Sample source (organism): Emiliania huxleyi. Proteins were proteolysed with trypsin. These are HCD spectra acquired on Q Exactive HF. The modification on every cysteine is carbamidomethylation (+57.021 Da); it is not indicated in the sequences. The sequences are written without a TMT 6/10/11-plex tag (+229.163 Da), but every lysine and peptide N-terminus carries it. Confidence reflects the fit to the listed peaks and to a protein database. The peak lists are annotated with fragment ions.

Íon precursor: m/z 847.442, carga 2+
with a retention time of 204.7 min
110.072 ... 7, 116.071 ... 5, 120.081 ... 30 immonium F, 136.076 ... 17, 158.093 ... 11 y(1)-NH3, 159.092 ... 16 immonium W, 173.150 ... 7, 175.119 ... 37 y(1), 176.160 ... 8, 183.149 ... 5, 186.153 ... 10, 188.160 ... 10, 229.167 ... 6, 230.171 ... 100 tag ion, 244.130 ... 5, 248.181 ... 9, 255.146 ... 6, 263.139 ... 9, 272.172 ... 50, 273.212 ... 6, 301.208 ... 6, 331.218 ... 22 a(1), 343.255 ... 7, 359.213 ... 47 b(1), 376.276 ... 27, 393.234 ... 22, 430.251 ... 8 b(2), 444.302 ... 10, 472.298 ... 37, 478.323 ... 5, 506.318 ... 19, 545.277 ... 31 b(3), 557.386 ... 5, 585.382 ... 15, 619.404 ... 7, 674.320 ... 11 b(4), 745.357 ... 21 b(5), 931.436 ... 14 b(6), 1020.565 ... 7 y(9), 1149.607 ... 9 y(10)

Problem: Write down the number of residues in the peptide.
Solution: 13 residues long.

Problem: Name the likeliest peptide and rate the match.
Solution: EADEAWFGSLLAR
Confidence: 99%
Also possible: none

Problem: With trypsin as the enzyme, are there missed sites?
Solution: No.

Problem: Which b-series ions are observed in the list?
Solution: b1, b2, b3, b4, b5 and b6.

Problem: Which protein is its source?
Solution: Mevalonate kinase (MVK1, R1D020), residues 237 to 249; number of other genes with the same peptide: 1.

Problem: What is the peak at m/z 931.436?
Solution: m/z: 931.436 | Ion: b(6) | Description: the first 6 residues (EADEAW), charge 1+